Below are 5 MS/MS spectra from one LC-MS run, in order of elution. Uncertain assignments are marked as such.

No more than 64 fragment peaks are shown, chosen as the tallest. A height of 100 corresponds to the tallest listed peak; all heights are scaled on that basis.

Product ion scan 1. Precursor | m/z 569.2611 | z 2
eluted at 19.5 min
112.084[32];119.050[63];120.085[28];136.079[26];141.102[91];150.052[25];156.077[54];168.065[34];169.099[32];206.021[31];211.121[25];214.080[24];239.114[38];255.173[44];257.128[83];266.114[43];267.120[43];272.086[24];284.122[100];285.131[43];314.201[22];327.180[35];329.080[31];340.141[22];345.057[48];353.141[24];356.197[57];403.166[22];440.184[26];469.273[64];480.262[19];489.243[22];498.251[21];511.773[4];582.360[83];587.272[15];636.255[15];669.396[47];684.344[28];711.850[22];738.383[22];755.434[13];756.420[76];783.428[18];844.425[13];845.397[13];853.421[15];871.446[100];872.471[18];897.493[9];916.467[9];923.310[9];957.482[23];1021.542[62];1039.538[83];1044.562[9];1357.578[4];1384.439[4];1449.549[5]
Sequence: S(ph)VDSSLLVTH, 99%
Molecular formula: C45H77N12O20P
Explained intensity: 39%
Neutral mass: 1136.508 Da
Stretches of unproven order: S1-V2
Assignments: 156.077 -> y1, 169.099 -> b2-H3PO4, 239.114 -> y2-H2O, 257.128 -> y2, 284.122 -> b3-H3PO4, 356.197 -> y3, 469.273 -> y4, 582.360 -> y5, 669.396 -> y6, 684.344 -> b7-H3PO4, 756.420 -> y7, 783.428 -> b8-H3PO4, 871.446 -> y8

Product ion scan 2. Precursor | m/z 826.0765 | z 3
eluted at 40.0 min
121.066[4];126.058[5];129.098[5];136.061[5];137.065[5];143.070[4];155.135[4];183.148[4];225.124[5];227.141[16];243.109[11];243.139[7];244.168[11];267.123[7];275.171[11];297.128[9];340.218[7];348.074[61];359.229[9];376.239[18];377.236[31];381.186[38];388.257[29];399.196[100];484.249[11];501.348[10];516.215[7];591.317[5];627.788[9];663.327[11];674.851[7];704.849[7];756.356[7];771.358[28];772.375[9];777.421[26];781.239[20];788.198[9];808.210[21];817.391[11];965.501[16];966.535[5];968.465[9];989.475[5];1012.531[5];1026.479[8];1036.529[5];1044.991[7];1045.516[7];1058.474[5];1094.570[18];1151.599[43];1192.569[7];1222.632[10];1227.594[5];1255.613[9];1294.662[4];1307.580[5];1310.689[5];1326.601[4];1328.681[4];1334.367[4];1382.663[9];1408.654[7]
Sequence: AAAGKGEDAPVTDAAGEDTFTIIQK, 90%
Molecular formula: C106H170N28O40
Explained intensity: 25%
Neutral mass: 2475.208 Da
Stretches of unproven order: A1-A9, P10-V11, D13-A14, D18-T21, Q24-K25
Assignments: 275.171 -> y2, 388.257 -> y3, 484.249 -> b11++, 501.348 -> y4, 663.327 -> b15++, 704.849 -> y13++, 756.356 -> b17++, 771.358 -> b9, 1044.991 -> b22++, 1094.570 -> y9, 1151.599 -> y10, 1222.632 -> y11, 1382.663 -> b16

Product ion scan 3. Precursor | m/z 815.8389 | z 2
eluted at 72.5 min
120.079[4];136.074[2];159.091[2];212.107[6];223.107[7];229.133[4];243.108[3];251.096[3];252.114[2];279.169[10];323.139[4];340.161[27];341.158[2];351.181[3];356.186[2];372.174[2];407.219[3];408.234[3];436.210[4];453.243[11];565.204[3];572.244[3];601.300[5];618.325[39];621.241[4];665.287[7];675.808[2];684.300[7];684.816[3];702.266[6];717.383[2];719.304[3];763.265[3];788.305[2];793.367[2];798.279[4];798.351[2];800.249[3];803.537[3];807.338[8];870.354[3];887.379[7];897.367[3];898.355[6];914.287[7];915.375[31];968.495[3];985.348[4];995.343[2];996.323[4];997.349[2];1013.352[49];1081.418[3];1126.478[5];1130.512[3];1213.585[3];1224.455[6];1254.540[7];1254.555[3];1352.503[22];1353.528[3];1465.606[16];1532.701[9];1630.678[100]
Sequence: SYS(ph)NMHNVPNQLF, 55% or S(ph)YSNMHNVPNQLF, 45%
Localization is not certain.
Neutral mass: 1629.663 Da
Assignments (top candidate): 120.079 -> imm F, 136.074 -> imm Y, 223.107 -> a2, 243.108 -> NQ internal, 279.169 -> y2, 340.161 -> PNQ internal, 351.181 -> HNV internal, 453.243 -> PNQL internal, 565.204 -> b5-H3PO4, 601.300 -> y5-NH3, 618.325 -> y5, 684.300 -> b12-H3PO4++, 702.266 -> b6-H3PO4, 717.383 -> y6, 800.249 -> b6, 807.338 -> prec-NH3++, 914.287 -> b7, 915.375 -> b8-H3PO4, 968.495 -> y8, 995.343 -> b8-H2O, 996.323 -> b8-NH3, 1013.352 -> b8, 1126.478 -> b10-H3PO4, 1213.585 -> y10, 1224.455 -> b10, 1254.540 -> b11-H3PO4, 1352.503 -> b11, 1465.606 -> b12, 1630.678 -> prec

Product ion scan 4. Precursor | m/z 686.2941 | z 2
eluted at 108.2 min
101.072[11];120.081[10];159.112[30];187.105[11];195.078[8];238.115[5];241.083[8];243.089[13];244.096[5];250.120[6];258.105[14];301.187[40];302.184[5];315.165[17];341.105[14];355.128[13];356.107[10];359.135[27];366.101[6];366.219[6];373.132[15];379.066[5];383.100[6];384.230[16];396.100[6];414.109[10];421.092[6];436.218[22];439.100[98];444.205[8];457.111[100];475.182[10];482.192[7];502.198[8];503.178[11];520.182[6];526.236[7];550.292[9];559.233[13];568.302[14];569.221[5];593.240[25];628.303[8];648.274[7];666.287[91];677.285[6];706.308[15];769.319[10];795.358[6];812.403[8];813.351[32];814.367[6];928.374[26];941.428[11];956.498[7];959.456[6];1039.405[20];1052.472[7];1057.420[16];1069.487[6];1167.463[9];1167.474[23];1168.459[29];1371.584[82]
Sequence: SVQEDFPST(ph)PGK, 90% or SVQEDFPS(ph)TPGK, 5%
Localization is not certain.
Molecular formula: C56H87N14O24P
Explained intensity: 53%
Neutral mass: 1370.574 Da
Stretches of unproven order: S1-V2, G11-K12
Assignments (top candidate): 101.072 -> imm Q, 120.081 -> imm F, 159.112 -> a2, 187.105 -> b2, 258.105 -> QE internal, 301.187 -> y3, 315.165 -> b3, 366.101 -> PST(ph) internal, 373.132 -> QED internal, 444.205 -> b4, 482.192 -> y4, 559.233 -> b5, 568.302 -> y6-H3PO4, 569.221 -> y5, 593.240 -> y10++, 648.274 -> y6-H2O, 666.287 -> y6, 677.285 -> prec-H2O++, 706.308 -> b6, 813.351 -> y7, 928.374 -> y8, 959.456 -> y9-H3PO4, 1039.405 -> y9-H2O, 1057.420 -> y9, 1167.474 -> y10-H2O, 1168.459 -> b10, 1371.584 -> prec

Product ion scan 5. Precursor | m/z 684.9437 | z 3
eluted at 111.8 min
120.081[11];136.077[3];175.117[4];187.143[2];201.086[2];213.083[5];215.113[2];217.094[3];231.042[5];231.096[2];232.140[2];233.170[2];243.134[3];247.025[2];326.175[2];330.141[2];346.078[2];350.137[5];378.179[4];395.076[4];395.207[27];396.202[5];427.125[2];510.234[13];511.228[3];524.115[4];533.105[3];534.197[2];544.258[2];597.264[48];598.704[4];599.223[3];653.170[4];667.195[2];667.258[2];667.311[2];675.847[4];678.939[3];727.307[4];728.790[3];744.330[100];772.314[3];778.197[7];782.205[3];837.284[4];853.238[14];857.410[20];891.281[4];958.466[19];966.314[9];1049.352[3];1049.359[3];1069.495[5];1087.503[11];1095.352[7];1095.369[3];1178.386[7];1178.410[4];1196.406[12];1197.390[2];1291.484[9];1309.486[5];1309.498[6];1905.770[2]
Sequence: C(gsh)DEEALETLFSDYGR, 85%
Molecular formula: C84H125N21O35S2
Explained intensity: 77%
Neutral mass: 2051.809 Da
Stretches of unproven order: C1-D2
Assignments: 120.081 -> imm F, 136.077 -> imm Y, 175.117 -> y1, 201.086 -> EA internal, 215.113 -> y2-NH3, 231.096 -> ET internal, 232.140 -> y2, 243.134 -> LE internal, 350.137 -> FSD internal, 378.179 -> y3-NH3, 395.207 -> y3, 510.234 -> y4, 524.115 -> b2, 544.258 -> y9++, 597.264 -> y5, 678.939 -> prec-H2O+++, 727.307 -> y6-NH3, 744.330 -> y6, 782.205 -> b4, 853.238 -> b5, 857.410 -> y7, 958.466 -> y8, 966.314 -> b6, 1069.495 -> y9-H2O, 1087.503 -> y9, 1095.352 -> b7, 1178.386 -> b8-H2O, 1196.406 -> b8, 1291.484 -> b9-H2O, 1309.498 -> b9

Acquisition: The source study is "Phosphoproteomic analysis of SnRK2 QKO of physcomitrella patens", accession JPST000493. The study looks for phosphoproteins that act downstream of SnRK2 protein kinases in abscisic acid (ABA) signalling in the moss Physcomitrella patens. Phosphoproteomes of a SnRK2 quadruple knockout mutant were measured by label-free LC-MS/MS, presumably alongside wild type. Phosphopeptide analysis by LC-MS/MS on a TripleTOF 5600; identification with Mascot and label-free quantification with Skyline. Recorded for this sample: organism: Physcomitrella patens. Peptides were generated by digestion with trypsin. The mass spectrometer was TripleTOF 5600.